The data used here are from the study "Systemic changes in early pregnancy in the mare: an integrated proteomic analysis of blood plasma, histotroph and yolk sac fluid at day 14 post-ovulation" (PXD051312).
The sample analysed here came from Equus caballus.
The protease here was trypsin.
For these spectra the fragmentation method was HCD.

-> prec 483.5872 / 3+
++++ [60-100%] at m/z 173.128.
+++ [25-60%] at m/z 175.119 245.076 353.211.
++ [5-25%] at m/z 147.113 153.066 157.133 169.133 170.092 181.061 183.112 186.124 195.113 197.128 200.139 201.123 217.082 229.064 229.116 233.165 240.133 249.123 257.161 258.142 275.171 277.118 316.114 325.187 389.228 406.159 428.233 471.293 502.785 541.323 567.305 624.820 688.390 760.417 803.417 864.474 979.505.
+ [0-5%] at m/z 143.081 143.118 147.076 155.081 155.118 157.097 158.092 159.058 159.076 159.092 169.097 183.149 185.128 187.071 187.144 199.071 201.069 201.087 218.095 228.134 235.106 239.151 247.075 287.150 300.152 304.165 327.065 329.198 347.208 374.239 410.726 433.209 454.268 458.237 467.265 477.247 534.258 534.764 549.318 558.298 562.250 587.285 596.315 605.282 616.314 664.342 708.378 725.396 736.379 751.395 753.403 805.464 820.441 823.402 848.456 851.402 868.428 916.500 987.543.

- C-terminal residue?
  The residue is arginine (R).

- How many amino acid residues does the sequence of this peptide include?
  Length: 12 residues.

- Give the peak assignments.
  - y1, 175.119
- y5^2+, 353.211
- y6, 820.441
- y6^2+, 410.726
- y7^2+, 467.265
- y8^2+, 502.785
- y9^2+, 567.305
- y10^2+, 624.820
- b2, 201.123
- y1-17, 158.092
- y3-17, 428.233
- y4-17, 541.323
- y5-17, 688.390
- y6-17, 803.417
- y7-17, 916.500
- y8-17, 987.543
- y9-18^2+, 558.298
- b2-18, 183.112
- a2, 173.128
- int AI-28, 157.133
- int AI, 185.128
- int IN-28, 200.139
- int EA, 201.087
- int DE-28, 217.082
- int IN, 228.134
- int LD, 229.116
- int DE, 245.076
- int DEA, 316.114

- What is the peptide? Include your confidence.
    SLDEAIDFINRR (prob. 99%)

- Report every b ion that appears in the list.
  b2.

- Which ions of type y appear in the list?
  y1, y5, y6, y7, y8, y9 and y10.

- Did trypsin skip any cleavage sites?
  1, after R11.